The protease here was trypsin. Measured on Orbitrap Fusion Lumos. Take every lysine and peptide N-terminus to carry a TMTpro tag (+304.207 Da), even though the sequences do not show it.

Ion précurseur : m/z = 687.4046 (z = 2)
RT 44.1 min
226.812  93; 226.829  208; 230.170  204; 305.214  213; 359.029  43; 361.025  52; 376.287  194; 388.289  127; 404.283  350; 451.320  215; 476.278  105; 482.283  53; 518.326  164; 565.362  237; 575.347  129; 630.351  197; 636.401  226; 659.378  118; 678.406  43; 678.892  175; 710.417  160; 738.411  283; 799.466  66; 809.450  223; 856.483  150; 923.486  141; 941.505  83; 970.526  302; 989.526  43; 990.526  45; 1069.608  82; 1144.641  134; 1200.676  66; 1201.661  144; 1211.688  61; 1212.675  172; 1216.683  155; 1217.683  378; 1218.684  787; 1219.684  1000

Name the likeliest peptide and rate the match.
{"VNGYANK": "99%"}

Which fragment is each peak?
451.320,y1
565.362,y2
636.401,y3
799.466,y4
856.483,y5
970.526,y6
404.283,b1
518.326,b2
575.347,b3
738.411,b4
809.450,b5
923.486,b6
376.287,a1
710.417,a4
678.406,precursor-H2O++
678.892,precursor-NH3++
305.214,whole tag

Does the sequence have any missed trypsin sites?
None were missed.

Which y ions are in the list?
y1, y2, y3, y4, y5 and y6.

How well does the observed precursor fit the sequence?
The calculated m/z comes out at 687.4053, for an error of -1.0 ppm.